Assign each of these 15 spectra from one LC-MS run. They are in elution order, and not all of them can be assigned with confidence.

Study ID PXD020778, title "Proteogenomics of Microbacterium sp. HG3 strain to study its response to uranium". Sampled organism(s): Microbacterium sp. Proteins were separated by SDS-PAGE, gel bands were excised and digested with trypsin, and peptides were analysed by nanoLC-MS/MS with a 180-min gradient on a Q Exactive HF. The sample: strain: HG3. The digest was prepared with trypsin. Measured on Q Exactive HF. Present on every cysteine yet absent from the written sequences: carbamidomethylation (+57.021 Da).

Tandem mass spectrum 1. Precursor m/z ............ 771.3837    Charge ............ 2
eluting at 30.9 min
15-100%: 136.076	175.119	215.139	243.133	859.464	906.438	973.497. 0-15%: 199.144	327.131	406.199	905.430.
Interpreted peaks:
m/z 175.119: y1 +R
m/z 859.464: y8
m/z 973.497: y9 +N
m/z 243.133: b2 +LE
m/z 406.199: b3 +Y
m/z 215.139: a2
m/z 327.131: internal YY
m/z 136.076: Imm-Y
Peptide matches:
1. LEYYNPASSVKDR 90%
Elemental formula: C68H104N18O23
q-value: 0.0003

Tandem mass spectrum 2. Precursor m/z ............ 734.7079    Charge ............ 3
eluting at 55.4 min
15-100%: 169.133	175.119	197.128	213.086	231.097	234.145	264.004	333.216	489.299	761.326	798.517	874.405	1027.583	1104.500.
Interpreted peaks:
m/z 234.145: y2 +SK
m/z 333.216: y3 +V
m/z 489.299: y5 +GV
m/z 798.517: y8 +PVL
m/z 1027.583: y11 +GGD
m/z 761.326: b6
m/z 874.405: b7 +L
m/z 1104.500: b9 +TE
m/z 169.133: internal PV-28
m/z 197.128: internal PV
m/z 213.086: internal DP
m/z 231.097: internal ET
Peptide matches:
1. MRNEETLTEAGGDPVLGVVSK 90%
Elemental formula: C92H156N26O34S
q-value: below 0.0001

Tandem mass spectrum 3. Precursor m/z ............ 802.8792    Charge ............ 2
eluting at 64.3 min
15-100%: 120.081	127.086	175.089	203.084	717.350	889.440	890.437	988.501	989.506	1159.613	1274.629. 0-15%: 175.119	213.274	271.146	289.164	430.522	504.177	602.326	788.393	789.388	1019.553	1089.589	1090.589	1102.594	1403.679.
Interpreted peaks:
m/z 175.119: y1 +R
m/z 289.164: y3 +GG
m/z 602.326: y6 +EAL
m/z 717.350: y7 +D
m/z 788.393: y8 +A
m/z 889.440: y9 +T
m/z 988.501: y10 +V
m/z 203.084: b2 +AM
m/z 504.177: b5 +EDG
m/z 175.089: a2
m/z 890.437: y9 isotope
Peptide matches:
1. AMEDGIVTADEALGGR 90%
Elemental formula: C65H109N19O26S
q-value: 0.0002

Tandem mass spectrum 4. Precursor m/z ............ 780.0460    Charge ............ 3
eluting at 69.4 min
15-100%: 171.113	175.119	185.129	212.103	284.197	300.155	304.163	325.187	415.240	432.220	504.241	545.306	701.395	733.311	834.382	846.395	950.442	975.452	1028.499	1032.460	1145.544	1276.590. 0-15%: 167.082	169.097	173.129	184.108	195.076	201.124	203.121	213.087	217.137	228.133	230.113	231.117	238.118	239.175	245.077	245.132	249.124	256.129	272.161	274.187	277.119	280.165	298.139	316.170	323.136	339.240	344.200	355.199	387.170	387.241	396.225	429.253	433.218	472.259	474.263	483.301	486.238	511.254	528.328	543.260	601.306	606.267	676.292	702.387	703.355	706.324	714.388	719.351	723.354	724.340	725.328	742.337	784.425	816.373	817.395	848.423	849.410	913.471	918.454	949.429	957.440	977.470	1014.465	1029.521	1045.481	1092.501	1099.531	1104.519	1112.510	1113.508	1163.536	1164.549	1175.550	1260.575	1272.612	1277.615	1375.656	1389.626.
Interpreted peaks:
m/z 175.119: y1 +R
m/z 474.263: y4 +ALD
m/z 702.387: y6 +LD
m/z 817.395: y7 +D
m/z 918.454: y8 +T
m/z 1104.519: y10 +EG
m/z 1175.550: y11 +A
m/z 1272.612: y12 +P
m/z 230.113: b2 +TQ
m/z 742.337: b7
m/z 212.103: b2-18
m/z 213.087: b2-17
m/z 724.340: b7-18
m/z 1145.544: b11-18
Peptide matches:
1. TQNPETAPLNPAEGTDLDALDR 90%
Elemental formula: C97H156N28O39
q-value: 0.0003
Looks chimeric with: AIVMIGEIGGDAEER, charge 2, m/z 780.39; its peaks: b2 185.129, b3 284.197, y2 304.163, b4 415.240, y4 504.241, y6 676.292, b7 714.388, y7 733.311, y8 846.395, y10 1032.460, y12 1276.590, y13 1375.656

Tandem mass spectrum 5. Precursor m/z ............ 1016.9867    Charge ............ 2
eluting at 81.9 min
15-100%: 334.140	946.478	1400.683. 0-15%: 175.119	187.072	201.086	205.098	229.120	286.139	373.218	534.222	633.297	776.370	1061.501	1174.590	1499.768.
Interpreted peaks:
m/z 175.119: y1 +R
m/z 373.218: y3 +PT
m/z 776.370: y8
m/z 946.478: y10 +GI
m/z 1061.501: y11 +D
m/z 1174.590: y12 +I
m/z 1400.683: y14 +PE
m/z 1499.768: y15 +V
m/z 201.086: b2 +AE
m/z 534.222: b5 +FGE
m/z 633.297: b6 +V
m/z 187.072: internal GE
m/z 205.098: internal FG
m/z 229.120: internal EV
m/z 286.139: internal GEV
m/z 334.140: internal EFG
Peptide matches:
1. AEFGEVPEIDGISAGGMPTR 90%
Elemental formula: C87H137N23O31S
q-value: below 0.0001

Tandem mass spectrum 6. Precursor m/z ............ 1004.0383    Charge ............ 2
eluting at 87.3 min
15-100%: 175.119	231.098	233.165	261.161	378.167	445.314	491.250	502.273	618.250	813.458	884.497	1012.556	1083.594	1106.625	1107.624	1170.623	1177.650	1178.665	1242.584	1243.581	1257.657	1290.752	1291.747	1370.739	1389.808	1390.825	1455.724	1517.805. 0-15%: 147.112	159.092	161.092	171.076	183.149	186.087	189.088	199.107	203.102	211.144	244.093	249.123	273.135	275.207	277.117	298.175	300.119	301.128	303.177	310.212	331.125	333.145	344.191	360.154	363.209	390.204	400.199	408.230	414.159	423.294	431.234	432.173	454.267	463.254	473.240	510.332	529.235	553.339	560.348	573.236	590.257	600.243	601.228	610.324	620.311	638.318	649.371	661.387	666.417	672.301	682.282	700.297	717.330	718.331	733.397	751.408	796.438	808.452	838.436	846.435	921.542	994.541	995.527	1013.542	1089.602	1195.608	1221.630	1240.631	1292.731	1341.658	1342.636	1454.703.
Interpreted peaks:
m/z 147.112: y1 +K
m/z 275.207: y2 +K
m/z 445.314: y4 +GL
m/z 560.348: y5 +D
m/z 661.387: y6 +T
m/z 808.452: y7 +F
m/z 921.542: y8 +L
m/z 1106.625: y10 +GQ
m/z 1177.650: y11 +A
m/z 1290.752: y12 +L
m/z 1389.808: y13 +V
m/z 189.088: b2 +TS
m/z 432.173: b4 +EN
m/z 618.250: b5 +W
m/z 717.330: b6 +V
m/z 1089.602: y10-17
m/z 171.076: b2-18
m/z 300.119: b3-18
m/z 414.159: b4-18
m/z 600.243: b5-18
m/z 601.228: b5-17
m/z 700.297: b6-17
m/z 161.092: a2
m/z 590.257: a5
m/z 995.527: precursor-17^2+
m/z 159.092: Imm-W
m/z 1107.624: y10 isotope
Peptide matches:
1. TSENWVLAGQLFTDGLKK 90%
Elemental formula: C91H143N23O28
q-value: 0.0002
Looks chimeric with: GVSPLVLVPTYTMSTSQAR, charge 2, m/z 1004.04; its peaks: y1 175.119, b5 454.267, b6 553.339, b7 666.417, y11 1242.584

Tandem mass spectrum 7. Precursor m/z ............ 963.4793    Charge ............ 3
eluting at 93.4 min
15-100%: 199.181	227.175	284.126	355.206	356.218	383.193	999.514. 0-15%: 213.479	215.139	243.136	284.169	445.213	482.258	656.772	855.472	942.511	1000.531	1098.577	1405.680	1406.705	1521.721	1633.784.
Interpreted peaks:
m/z 284.169: y2 +HK
m/z 355.206: y3 +A
m/z 855.472: y9
m/z 942.511: y10 +S
m/z 999.514: y11 +G
m/z 1098.577: y12 +V
m/z 1405.680: y14 +CF
m/z 1633.784: y16 +LD
m/z 227.175: b2 +II
m/z 356.218: b3 +E
m/z 199.181: a2
m/z 482.258: internal PGEVV
Peptide matches:
1. IIEMASEPGEVVLDCFVGSGTTAAVAHK 90%
Elemental formula: C125H202N32O42S2
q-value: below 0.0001

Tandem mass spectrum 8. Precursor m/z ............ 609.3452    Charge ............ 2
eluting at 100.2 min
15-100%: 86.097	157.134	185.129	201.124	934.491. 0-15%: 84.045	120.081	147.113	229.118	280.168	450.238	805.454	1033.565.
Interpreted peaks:
m/z 147.113: y1 +K
m/z 450.238: y4 +AMT
m/z 805.454: y7 +ELL
m/z 934.491: y8 +E
m/z 1033.565: y9 +V
m/z 185.129: b2 +AL
m/z 157.134: a2
m/z 201.124: internal VE-28
m/z 229.118: internal VE
m/z 84.045: Imm-E-18
m/z 86.097: Imm-L/I
Peptide matches:
1. ALVEELLAMTK 99%
Elemental formula: C54H96N12O17S
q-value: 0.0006

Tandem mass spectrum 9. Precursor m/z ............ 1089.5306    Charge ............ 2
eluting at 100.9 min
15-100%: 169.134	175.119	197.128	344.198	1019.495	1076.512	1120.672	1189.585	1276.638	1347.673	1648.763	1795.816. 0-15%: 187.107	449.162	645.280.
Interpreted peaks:
m/z 175.119: y1 +R
m/z 1019.495: y8
m/z 1076.512: y9 +G
m/z 1189.585: y10 +I
m/z 1276.638: y11 +S
m/z 1347.673: y12 +A
m/z 1648.763: y15 +GED
m/z 1795.816: y16 +F
m/z 187.107: b2 +SV
m/z 169.134: internal VP-28
m/z 197.128: internal VP
m/z 344.198: internal PVF
Peptide matches:
1. SVPVFGEDASIGFYNTFTAR 90%
Elemental formula: C100H144N24O31
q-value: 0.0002

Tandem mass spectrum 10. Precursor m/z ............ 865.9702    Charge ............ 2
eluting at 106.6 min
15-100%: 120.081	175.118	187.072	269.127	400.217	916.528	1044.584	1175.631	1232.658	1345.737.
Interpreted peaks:
m/z 175.118: y1 +R
m/z 916.528: y7
m/z 1044.584: y9 +GA
m/z 1175.631: y10 +M
m/z 1232.658: y11 +G
m/z 1345.737: y12 +L
Peptide matches:
1. GAVSALGMGAIETVWLR 90%
Elemental formula: C77H127N21O22S
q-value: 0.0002

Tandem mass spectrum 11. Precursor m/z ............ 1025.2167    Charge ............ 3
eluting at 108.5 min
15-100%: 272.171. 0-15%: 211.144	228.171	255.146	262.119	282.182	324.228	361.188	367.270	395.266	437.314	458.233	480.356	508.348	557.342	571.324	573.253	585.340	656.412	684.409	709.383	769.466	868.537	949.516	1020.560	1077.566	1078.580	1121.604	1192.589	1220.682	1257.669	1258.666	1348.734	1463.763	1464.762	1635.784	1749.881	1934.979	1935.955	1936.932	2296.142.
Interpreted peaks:
m/z 272.171: y2 +PR
m/z 458.233: y4 +AD
m/z 571.324: y5 +L
m/z 949.516: y8 +QLH
m/z 1020.560: y9 +A
m/z 1121.604: y10 +T
m/z 1220.682: y11 +V
m/z 1348.734: y13 +GA
m/z 1463.763: y14 +D
m/z 282.182: b3 +LAP
m/z 395.266: b4 +L
m/z 508.348: b5 +L
m/z 769.466: b8 +GGF
m/z 868.537: b9 +V
m/z 255.146: y2-17
m/z 367.270: a4
m/z 480.356: a5
m/z 211.144: internal PL
m/z 262.119: internal GGF
m/z 324.228: internal PLL
m/z 361.188: internal GGFV
m/z 573.253: internal PTGTTD
m/z 585.340: internal PLLGGF
m/z 1464.762: y14 isotope
Peptide matches:
1. LAPLLGGFVPTGTTDAVDGAVTAQLHLADPR 90%
Elemental formula: C137H221N37O43
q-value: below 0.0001

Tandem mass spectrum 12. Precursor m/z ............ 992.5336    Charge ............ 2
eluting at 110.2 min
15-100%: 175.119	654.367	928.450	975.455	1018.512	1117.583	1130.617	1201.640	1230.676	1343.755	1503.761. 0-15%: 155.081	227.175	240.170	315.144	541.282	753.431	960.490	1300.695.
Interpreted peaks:
m/z 175.119: y1 +R
m/z 1018.512: y10
m/z 1117.583: y11 +V
m/z 1230.676: y12 +L
m/z 1343.755: y13 +L
m/z 1503.761: y14 +C
m/z 155.081: internal PG
m/z 227.175: internal LL
m/z 541.282: internal PGLCL
m/z 654.367: internal PGLCLL
Peptide matches:
1. GGVPGLCLLVTEAEAGTLAR 90%
Elemental formula: C85H146N24O28S
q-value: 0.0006

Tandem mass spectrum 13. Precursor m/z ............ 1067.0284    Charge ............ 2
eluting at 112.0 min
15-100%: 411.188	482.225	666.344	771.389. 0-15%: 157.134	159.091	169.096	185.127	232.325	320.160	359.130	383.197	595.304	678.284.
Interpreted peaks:
m/z 771.389: y8
m/z 359.130: b3 +GWD
m/z 678.284: b6 +YGV
m/z 157.134: internal IA-28
m/z 169.096: internal AP
m/z 185.127: internal IA
m/z 320.160: internal YGV
m/z 411.188: internal PPSE
m/z 482.225: internal PPSEA
m/z 595.304: internal PPSEAL
m/z 159.091: Imm-W
Peptide matches:
1. GWDYGVIALSTQAPPSEALAS 60%

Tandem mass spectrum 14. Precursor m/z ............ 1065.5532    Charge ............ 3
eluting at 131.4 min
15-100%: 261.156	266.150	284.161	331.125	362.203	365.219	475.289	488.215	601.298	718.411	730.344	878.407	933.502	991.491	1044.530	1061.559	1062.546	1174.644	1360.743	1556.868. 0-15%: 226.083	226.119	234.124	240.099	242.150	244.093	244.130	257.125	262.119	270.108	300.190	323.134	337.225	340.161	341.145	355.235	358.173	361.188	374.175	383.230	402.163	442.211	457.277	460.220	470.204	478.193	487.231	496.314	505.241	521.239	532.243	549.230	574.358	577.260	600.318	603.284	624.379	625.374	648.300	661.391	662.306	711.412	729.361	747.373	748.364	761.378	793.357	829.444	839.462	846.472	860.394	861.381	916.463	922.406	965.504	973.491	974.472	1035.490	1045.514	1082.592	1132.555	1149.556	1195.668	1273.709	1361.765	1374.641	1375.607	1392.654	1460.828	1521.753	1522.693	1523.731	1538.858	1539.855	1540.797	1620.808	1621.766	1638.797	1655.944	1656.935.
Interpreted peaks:
m/z 261.156: y2 +NK
m/z 362.203: y3 +T
m/z 475.289: y4 +L
m/z 574.358: y5 +V
m/z 661.391: y6 +S
m/z 718.411: y7 +G
m/z 846.472: y8 +Q
m/z 933.502: y9 +S
m/z 1061.559: y10 +Q
m/z 1174.644: y11 +L
m/z 1273.709: y12 +V
m/z 1360.743: y13 +S
m/z 1556.868: y15 +PV
m/z 1655.944: y16 +V
m/z 257.125: b2 +QQ
m/z 358.173: b3 +T
m/z 505.241: b4 +F
m/z 747.373: b6 +LE
m/z 878.407: b7 +M
m/z 991.491: b8 +I
m/z 1062.546: b9 +A
m/z 1149.556: b10 +S
m/z 1392.654: b12 +EN
m/z 1638.797: b14 +FV
m/z 244.130: y2-17
m/z 457.277: y4-18
m/z 829.444: y8-17
m/z 916.463: y9-17
m/z 1538.858: y15-18
m/z 1539.855: y15-17
m/z 240.099: b2-17
m/z 340.161: b3-18
m/z 341.145: b3-17
m/z 487.231: b4-18
m/z 488.215: b4-17
m/z 600.318: b5-18
m/z 601.298: b5-17
m/z 729.361: b6-18
m/z 730.344: b6-17
m/z 860.394: b7-18
m/z 861.381: b7-17
m/z 973.491: b8-18
m/z 974.472: b8-17
m/z 1044.530: b9-18
m/z 1045.514: b9-17
m/z 1374.641: b12-18
m/z 1375.607: b12-17
m/z 1522.693: b13-17
m/z 1621.766: b14-17
m/z 226.083: internal EN-18
m/z 234.124: internal NF-28
m/z 242.150: internal LQ
m/z 244.093: internal EN
m/z 262.119: internal NF
m/z 266.150: internal PVS-18
m/z 284.161: internal PVS
m/z 300.190: internal SVL
m/z 331.125: internal SEN
m/z 361.188: internal NFV
m/z 374.175: internal LEM
m/z 383.230: internal VPVS
m/z 402.163: internal ASEN
m/z 478.193: internal SENF
m/z 496.314: internal PVSVL
m/z 1656.935: y16 isotope
Peptide matches:
1. QQTFLEMIASENFVPVSVLQSQGSVLTNK 99%
Elemental formula: C141H228N36O46S
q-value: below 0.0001

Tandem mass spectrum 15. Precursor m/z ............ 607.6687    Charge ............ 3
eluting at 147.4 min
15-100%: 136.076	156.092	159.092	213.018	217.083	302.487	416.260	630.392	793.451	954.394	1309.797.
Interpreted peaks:
m/z 416.260: y4
m/z 630.392: y6 +TL
m/z 793.451: y7 +Y
m/z 217.083: b2 +TD
m/z 136.076: Imm-Y
m/z 159.092: Imm-W
Peptide matches:
1. TDVWALGATLYTLLAGR 90%
Elemental formula: C84H133N21O24
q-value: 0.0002